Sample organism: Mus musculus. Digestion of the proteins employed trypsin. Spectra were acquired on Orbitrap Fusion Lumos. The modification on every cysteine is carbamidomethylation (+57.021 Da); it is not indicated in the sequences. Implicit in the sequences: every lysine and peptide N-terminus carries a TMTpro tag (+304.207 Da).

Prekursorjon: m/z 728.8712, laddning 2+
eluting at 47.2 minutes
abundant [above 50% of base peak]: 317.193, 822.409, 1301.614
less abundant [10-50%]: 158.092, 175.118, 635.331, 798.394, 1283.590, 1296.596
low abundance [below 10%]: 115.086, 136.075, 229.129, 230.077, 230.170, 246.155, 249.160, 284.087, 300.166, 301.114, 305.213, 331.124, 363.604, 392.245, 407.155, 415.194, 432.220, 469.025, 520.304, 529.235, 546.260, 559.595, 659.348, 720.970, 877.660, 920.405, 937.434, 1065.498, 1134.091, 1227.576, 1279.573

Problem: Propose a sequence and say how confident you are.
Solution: SQDYINDAAR, secure, 99%

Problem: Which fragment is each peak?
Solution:
m/z 317.19: y3
m/z 822.41: y7
m/z 175.12: y1
m/z 635.33: b3
m/z 798.39: b4
m/z 158.09: y1-NH3
m/z 136.08: immonium Y
m/z 229.13: y2-NH3
m/z 392.25: b1
m/z 415.19: y4-NH3
m/z 546.26: y5
m/z 305.21: cleaved tag
m/z 301.11: int NDA
m/z 300.17: y3-NH3
m/z 529.24: y5-NH3
m/z 432.22: y4
m/z 659.35: y6
m/z 230.08: int ND
m/z 246.16: y2
m/z 937.43: y8
m/z 520.30: b2
m/z 920.41: y8-NH3
m/z 1065.50: y9
m/z 407.16: int QDY

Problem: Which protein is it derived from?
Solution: Matrilin-1 (Matn1, P51942), residues 392 to 401.

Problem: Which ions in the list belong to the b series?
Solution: b1, b2, b3 and b4.

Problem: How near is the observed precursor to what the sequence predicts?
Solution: Since the calculated m/z is 728.8712, the error works out to 0.0 ppm.

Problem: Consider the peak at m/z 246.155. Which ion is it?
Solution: That peak, m/z 246.155, is y2: the last 2 residues (AR), charge 1+.